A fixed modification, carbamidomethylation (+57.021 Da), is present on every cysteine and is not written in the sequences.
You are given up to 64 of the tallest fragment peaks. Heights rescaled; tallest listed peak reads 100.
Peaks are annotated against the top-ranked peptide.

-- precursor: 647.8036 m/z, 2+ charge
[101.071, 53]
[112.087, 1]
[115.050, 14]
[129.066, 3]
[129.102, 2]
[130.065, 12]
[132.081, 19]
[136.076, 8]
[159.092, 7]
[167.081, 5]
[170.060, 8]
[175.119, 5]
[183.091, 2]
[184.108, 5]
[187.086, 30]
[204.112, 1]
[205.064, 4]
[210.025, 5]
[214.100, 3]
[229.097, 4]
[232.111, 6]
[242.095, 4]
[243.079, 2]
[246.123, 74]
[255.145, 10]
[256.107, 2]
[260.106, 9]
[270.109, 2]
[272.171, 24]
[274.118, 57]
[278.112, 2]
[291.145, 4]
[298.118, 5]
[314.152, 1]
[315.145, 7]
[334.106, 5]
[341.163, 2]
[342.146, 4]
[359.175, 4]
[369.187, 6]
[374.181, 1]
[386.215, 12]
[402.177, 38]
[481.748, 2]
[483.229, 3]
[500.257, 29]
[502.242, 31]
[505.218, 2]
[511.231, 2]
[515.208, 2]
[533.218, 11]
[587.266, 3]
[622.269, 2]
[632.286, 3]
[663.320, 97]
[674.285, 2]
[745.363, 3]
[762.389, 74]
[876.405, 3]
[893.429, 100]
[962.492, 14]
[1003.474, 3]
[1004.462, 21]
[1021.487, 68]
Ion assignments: 175.119 is y1, 272.171 is y2, 386.215 is y3, 500.257 is y4, 663.320 is y5, 762.389 is y6, 893.429 is y7, 1021.487 is y8, 274.118 is b2, 402.177 is b3, 533.218 is b4, 632.286 is b5, 255.145 is y2-NH3, 369.187 is y3-NH3, 483.229 is y4-NH3, 745.363 is y6-NH3, 876.405 is y7-NH3, 1004.462 is y8-NH3, 256.107 is b2-H2O, 515.208 is b4-H2O, 246.123 is a2, 374.181 is a3, 505.218 is a4, 232.111 is internal-QM-CO, 260.106 is internal-QM, 278.112 is internal-YN, 315.145 is internal-WQ, 359.175 is internal-QMV, 101.071 is imm. Q, 112.087 is imm. R-NH3, 136.076 is imm. Y, 159.092 is imm. W
Interpretation: SWQMVYNNPR - confident
Molecular formula: C57H83N17O16S; Precursor error: +0.2 ppm; Share of listed intensity explained: 78%; Bond coverage: 8 of 9; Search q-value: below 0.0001; Residues the ladder does not order: S1-W2

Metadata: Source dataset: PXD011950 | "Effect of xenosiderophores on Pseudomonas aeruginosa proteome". Sample: Pseudomonas aeruginosa PAO1. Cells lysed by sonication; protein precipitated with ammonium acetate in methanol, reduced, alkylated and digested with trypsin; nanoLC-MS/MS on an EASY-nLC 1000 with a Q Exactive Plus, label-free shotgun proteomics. Experimental condition: strain: PAO1; material: cell lysate; medium: iron-starvation medium. Proteolytic enzyme: trypsin.